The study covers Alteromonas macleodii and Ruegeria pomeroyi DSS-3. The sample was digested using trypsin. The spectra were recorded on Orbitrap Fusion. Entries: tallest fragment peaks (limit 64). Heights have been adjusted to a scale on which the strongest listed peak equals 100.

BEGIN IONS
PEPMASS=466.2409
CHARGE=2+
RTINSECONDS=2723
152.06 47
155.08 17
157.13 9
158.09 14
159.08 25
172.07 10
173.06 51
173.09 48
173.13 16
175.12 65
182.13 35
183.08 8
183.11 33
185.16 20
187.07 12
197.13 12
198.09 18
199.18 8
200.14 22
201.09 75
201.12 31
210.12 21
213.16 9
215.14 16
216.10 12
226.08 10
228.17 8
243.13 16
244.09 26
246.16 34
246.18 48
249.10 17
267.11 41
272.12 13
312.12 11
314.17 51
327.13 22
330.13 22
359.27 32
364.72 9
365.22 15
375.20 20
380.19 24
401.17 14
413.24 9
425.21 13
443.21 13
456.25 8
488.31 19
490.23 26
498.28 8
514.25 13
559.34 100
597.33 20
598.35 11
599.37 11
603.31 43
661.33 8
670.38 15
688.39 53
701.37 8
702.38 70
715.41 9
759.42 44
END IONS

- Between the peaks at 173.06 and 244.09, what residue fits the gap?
  Subtraction gives 71.03, which matches the residue mass of alanine (A) (71.04).

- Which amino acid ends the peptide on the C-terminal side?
  Lysine, K.

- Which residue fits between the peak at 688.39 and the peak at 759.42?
  They sit 71.03 apart, and that matches alanine (A) (residue mass 71.04).

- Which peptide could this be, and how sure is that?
  GDAEAELVK (99%)

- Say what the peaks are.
  246.18 y2
359.27 y3
488.31 y4
559.34 y5
688.39 y6
759.42 y7
173.06 b2
244.09 b3
228.17 y2-H2O
670.38 y6-H2O
226.08 b3-H2O
216.10 a3
272.12 int(AEA)
312.12 int(EAE-H2O)
314.17 int(AEL)
330.13 int(EAE)
401.17 int(AEAE)
413.24 int(AELV)
443.21 int(EAEL)
Further peaks fit a co-eluting peptide: QVVLDEAR (2+, m/z 465.26): y1 175.12, y2 246.16, y3 375.20, y4 490.23, y5 603.31, y6 702.38